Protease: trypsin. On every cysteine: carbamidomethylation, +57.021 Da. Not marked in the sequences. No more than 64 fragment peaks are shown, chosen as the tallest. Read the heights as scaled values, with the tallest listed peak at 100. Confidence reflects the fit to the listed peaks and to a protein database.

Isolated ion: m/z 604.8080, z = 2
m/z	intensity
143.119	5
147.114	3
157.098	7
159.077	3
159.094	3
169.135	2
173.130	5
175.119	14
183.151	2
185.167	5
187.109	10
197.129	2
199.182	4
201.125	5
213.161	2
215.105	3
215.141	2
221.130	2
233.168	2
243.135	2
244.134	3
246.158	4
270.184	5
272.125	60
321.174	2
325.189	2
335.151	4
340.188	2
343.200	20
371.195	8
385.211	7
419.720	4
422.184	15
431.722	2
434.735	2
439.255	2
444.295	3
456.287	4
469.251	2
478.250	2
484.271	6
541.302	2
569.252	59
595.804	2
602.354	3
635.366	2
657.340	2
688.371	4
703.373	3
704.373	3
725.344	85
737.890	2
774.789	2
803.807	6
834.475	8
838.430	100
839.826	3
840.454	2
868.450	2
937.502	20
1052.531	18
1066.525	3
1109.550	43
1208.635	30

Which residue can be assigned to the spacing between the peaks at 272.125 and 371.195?
That is a gap of 99.070, so it matches valine (V) (residue mass 99.068).

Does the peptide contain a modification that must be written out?
Reportable modification: yes; formylation on K6.

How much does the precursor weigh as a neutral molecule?
Using (m/z − 1.00728) × 2, the mass is 1207.601 Da.

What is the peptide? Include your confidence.
VGDVLK(fo)FSCR
Probability correct: 90%
Close rivals: none

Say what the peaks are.
b2: 157.098
y1: 175.119
internal VL-CO: 185.167
internal DV-CO: 187.109
internal VL: 213.161
internal DV: 215.105
a3: 244.134
internal LK(fo): 270.184
b3: 272.125
y2: 335.151
a4: 343.200
b4: 371.195
internal GDVL: 385.211
y6++: 419.720
y3: 422.184
y7++: 469.251
y4: 569.252
precursor-H2O++: 595.804
y5: 725.344
y6: 838.430
y7: 937.502
y8: 1052.531
y9: 1109.550

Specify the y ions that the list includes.
y1, y2, y3, y4, y5, y6, y7, y8 and y9.

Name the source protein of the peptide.
Complement factor H-related protein 5 (CFHR5, Q9BXR6), residues 167 to 176.

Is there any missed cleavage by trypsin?
No missed cleavages.